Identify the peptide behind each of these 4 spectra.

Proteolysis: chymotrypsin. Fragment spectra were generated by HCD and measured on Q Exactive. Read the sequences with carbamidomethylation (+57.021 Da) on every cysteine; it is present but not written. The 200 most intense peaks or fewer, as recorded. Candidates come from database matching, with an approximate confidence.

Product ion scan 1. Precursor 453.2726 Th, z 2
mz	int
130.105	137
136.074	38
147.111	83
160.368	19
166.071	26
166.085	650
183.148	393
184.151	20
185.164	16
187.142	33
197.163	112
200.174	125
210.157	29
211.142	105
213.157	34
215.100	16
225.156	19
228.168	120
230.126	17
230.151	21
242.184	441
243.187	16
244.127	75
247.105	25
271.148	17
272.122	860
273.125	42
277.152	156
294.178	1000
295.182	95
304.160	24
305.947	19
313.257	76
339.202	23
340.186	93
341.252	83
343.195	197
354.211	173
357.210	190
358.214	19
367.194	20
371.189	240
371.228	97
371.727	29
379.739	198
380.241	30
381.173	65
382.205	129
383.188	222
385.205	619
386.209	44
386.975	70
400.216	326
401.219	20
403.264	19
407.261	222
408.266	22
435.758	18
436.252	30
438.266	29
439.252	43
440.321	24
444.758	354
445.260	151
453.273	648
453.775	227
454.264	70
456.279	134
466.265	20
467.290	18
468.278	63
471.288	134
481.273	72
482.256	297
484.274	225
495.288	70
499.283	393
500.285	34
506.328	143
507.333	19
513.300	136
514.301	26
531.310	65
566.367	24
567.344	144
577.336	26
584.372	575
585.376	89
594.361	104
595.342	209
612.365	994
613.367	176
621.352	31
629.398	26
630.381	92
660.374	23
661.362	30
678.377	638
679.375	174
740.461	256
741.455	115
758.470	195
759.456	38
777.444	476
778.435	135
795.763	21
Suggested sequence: KVGDVLKF (prob. 0.99)
PTMs: none; Calculated mass: 904.5382 Da; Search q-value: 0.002
Fragment ions:
- y2, 294.178
- b6, 612.365
- internal VGD, 272.122
- y1, 166.085
- precursor^2, 453.273
- y6, 678.377
- internal GDVL, 385.205
- a6, 584.372
- y7, 777.444
- internal LK, 242.184
- b5, 499.283
- precursor-17^2, 444.758
- b4, 400.216
- b5-17, 482.256
- b7, 740.461
- internal VGDV, 371.189
- precursor^2 13C, 453.775
- b4-17, 383.188
- y3, 407.261
- b6-17, 595.342
- b6 13C, 613.367
- y6 13C, 679.375
- y2-17, 277.152
- precursor-17^2 13C, 445.260
- y4, 506.328
- internal DVLK, 456.279
- a5, 471.288
- b4-18, 382.205
- a2, 200.174
- b2, 228.168
- b2-17, 211.142
- b6-18, 594.361
- y2 13C, 295.182
- a6 13C, 585.376
- internal VLK, 341.252
- b5-18, 481.273
- internal GDVL 13C, 386.209
- internal VGD 13C, 273.125
- b5 13C, 500.285
- internal VL, 213.157
- y5, 621.352
- b2-18, 210.157
- y3 13C, 408.266
- b4 13C, 401.219
- y4 13C, 507.333
- internal VL-28, 185.164
- internal DV, 215.100
- internal LK 13C, 243.187

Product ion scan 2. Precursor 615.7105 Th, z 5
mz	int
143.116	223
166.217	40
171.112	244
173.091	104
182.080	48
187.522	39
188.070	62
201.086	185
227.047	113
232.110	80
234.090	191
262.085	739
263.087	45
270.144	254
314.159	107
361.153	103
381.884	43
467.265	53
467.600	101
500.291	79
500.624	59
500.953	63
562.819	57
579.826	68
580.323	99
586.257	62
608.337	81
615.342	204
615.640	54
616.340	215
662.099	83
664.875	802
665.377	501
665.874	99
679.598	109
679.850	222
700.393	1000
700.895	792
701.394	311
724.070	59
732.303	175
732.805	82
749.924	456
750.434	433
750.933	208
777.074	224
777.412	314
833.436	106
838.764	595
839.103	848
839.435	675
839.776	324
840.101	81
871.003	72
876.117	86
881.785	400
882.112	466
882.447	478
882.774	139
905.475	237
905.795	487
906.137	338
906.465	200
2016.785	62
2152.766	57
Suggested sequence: TCVAEGQCQRGSEIVAGLEKMPARRASL (prob. 0.90)
PTMs: only the fixed ones; Calculated mass: 3073.5219 Da; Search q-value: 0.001
Fragment ions:
- y13^2, 700.393
- y23^3 13C, 839.103
- y12^2, 664.875
- y13^2 13C, 700.895
- b2, 262.085
- y23^3 13C2, 839.435
- y23^3, 838.764
- y12^2 13C, 665.377
- y24^3 13C2, 882.447
- y24^3 13C, 882.112
- y14^2, 749.924
- y24^3, 881.785
- y23^3 13C3, 839.776
- y21^3 13C, 777.412
- y13^2 13C2, 701.394
- internal VA, 171.112
- y25^3, 905.475
- y21^3, 777.074
- internal VA-28, 143.116
- a2, 234.090
- internal AE, 201.086
- b13^2, 732.303
- y24^3 13C3, 882.774
- internal AE-28, 173.091
- b3, 361.153
- y12^2 13C2, 665.874
- b13^2 13C, 732.805
- y14^3, 500.291
- y16^2, 871.003
- y10^2, 579.826
- y14^3 13C, 500.624
- y13^3, 467.265
- b2 13C, 263.087

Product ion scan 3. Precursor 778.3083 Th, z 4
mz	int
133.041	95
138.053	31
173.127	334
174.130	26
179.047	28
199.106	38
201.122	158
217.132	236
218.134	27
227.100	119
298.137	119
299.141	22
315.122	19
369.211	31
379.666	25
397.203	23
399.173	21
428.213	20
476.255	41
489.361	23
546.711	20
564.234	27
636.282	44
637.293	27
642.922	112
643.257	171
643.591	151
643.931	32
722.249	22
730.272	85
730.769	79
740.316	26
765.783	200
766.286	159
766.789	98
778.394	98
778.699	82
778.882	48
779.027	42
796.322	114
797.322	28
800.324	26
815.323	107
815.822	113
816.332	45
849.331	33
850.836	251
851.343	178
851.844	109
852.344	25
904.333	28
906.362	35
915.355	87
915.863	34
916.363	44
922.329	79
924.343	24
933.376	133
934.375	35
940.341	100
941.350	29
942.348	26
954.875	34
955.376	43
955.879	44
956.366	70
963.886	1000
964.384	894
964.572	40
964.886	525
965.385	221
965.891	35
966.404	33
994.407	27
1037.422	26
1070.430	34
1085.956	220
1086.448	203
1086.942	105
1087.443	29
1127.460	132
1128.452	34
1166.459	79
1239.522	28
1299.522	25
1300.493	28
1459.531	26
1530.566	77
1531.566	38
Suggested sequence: TVSGTSSCCPFPEAVACGDGHHCCPRGF (prob. 0.99)
PTMs: only the fixed ones; Calculated mass: 3109.2358 Da; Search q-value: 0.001
Fragment ions:
- y17^2, 963.886
- y17^2 13C, 964.384
- y17^2 13C2, 964.886
- a2, 173.127
- y15^2, 850.836
- y17^2 13C3, 965.385
- y19^2, 1085.956
- y13^2, 765.783
- y15^2 13C, 851.343
- y17^3 13C, 643.257
- y13^2 13C, 766.286
- b2, 201.122
- y17^3 13C2, 643.591
- y7, 933.376
- y9, 1127.460
- internal PE, 227.100
- internal PEA, 298.137
- y6, 796.322
- y14^2 13C, 815.822
- y17^3, 642.922
- y15^2 13C2, 851.844
- y14^2, 815.323
- b9, 940.341
- y13^2 13C2, 766.789
- immonium C(cam), 133.041
- y16^2, 915.355
- y12^2, 730.272
- y12^2 13C, 730.769
- b9-18, 922.329
- b11-18, 1166.459
- y13, 1530.566
- y17-18^2 13C2, 955.879
- y5, 636.282
- y16^2 13C2, 916.363
- y17-18^2 13C, 955.376
- y4, 476.255
- internal PE-28, 199.106
- y13 13C, 1531.566
- y16-18^2, 906.362
- y7 13C, 934.375
- y8, 1070.430
- y17-18^2, 954.875
- y16^2 13C, 915.863
- y17^3 13C3, 643.931
- b9 13C, 941.350
- y6 13C, 797.322
- y9^2, 564.234
- y12, 1459.531
- a2 13C, 174.130
- b10, 1037.422
- b9 13C2, 942.348
- y11, 1299.522
- y15^2 13C3, 852.344
- internal PEAV, 397.203
- internal PEA 13C, 299.141
- b5-18, 428.213

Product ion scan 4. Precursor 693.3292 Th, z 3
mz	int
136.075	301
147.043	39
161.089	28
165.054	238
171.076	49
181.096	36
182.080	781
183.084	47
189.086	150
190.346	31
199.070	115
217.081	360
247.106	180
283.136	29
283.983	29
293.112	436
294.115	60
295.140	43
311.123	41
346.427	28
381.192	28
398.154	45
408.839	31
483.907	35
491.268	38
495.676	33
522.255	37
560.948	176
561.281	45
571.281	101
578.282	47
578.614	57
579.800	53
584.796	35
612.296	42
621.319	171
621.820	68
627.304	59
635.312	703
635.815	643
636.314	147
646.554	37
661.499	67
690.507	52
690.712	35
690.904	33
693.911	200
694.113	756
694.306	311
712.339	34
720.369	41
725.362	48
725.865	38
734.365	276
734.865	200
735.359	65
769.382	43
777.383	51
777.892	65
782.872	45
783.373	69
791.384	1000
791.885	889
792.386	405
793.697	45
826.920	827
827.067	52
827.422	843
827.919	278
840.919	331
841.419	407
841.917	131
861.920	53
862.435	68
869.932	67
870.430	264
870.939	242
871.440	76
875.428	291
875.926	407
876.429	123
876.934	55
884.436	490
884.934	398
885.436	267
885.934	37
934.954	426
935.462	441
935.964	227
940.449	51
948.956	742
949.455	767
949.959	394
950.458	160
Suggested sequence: RIQQRQGNCQPTNVSEY (prob. 0.99)
PTMs: only the fixed ones; Calculated mass: 2076.9759 Da; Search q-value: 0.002
Fragment ions:
- b13^2, 791.384
- b13^2 13C, 791.885
- y1, 182.080
- b16^2 13C, 949.455
- b16^2, 948.956
- b10^2, 635.312
- b10^2 13C, 635.815
- b15^2, 884.436
- y2-18, 293.112
- b14^2 13C, 841.419
- b15-17^2, 875.926
- b13^2 13C2, 792.386
- b15^2 13C, 884.934
- b16^2 13C2, 949.959
- internal SE, 217.081
- b14^2, 840.919
- immonium Y, 136.075
- b15-18^2, 875.428
- b12^2, 734.365
- b15^2 13C2, 885.436
- b12^2 13C, 734.865
- b16^2 13C3, 950.458
- internal SE-28, 189.086
- b10^2 13C2, 636.314
- b14^2 13C2, 841.917
- b15-17^2 13C, 876.429
- internal SE-18, 199.070
- b9^2, 571.281
- b13-17^2 13C, 783.373
- y2-18 13C, 294.115
- b15-17^2 13C2, 876.934
- b16-17^2, 940.449
- b12-18^2, 725.362
- y1 13C, 183.084
- b13-17^2, 782.872
- y3, 398.154
- y2, 311.123
- b12-18^2 13C, 725.865
- b8^2, 491.268
- b15^2 13C3, 885.934